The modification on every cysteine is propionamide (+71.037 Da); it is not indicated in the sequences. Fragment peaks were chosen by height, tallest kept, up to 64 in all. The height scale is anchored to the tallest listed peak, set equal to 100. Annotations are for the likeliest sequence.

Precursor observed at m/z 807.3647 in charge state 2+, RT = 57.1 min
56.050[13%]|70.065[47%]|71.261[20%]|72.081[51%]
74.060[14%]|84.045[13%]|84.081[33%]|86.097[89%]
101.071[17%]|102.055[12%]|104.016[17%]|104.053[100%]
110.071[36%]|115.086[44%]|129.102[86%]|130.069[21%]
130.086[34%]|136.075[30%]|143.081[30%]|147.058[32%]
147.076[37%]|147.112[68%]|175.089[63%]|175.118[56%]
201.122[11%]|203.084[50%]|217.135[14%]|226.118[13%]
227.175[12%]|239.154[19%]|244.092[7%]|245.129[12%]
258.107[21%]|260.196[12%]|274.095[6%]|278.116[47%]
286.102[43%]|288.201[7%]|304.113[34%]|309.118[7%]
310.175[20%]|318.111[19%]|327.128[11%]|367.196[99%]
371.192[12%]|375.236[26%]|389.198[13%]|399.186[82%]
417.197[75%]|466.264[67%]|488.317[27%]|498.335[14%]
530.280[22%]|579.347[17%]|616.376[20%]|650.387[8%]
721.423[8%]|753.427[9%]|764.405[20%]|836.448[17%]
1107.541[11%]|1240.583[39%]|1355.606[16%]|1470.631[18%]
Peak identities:
m/z 147.11: y1 +K
m/z 310.18: y2 +Y
m/z 367.20: y3 +G
m/z 466.26: y4 +V
m/z 579.35: y5 +I
m/z 650.39: y6 +A
m/z 721.42: y7 +A
m/z 836.45: y8 +D
m/z 203.08: b2 +MA
m/z 318.11: b3 +D
m/z 129.10: y1-18
m/z 130.09: y1-17
m/z 175.09: a2
m/z 244.09: int. ADG
m/z 258.11: int. DAA
m/z 371.19: int. DAAI
m/z 72.08: imm(V)
m/z 74.06: imm(T)
m/z 84.05: imm(Q-17)
m/z 84.08: imm(K-17)
m/z 86.10: imm(L/I)
m/z 101.07: imm(Q)
m/z 104.05: imm(M)
m/z 136.08: imm(Y)
Ranked matches:
1. MADGTCQDAAIVGYK [99%]
Mods: only the fixed ones
Chemical formula: C67H108N18O24S2
Calculated monoisotopic mass: 1612.7225 Da
Error: -4.8 ppm
Intensity explained: 48%
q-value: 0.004
Measured neutral mass: 1612.715 Da
Termini: one end was not made by the enzyme

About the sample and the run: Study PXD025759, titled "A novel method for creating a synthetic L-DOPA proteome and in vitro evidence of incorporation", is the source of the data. The analysed material came from Homo sapiens. Experimental condition: strain: SH-SY5Y; material: cell lysate tryptic digest (pooled, untreated cells); treatment: none (unconverted control digest); dose: none. The enzyme used for digestion was trypsin. The instrument was Q Exactive.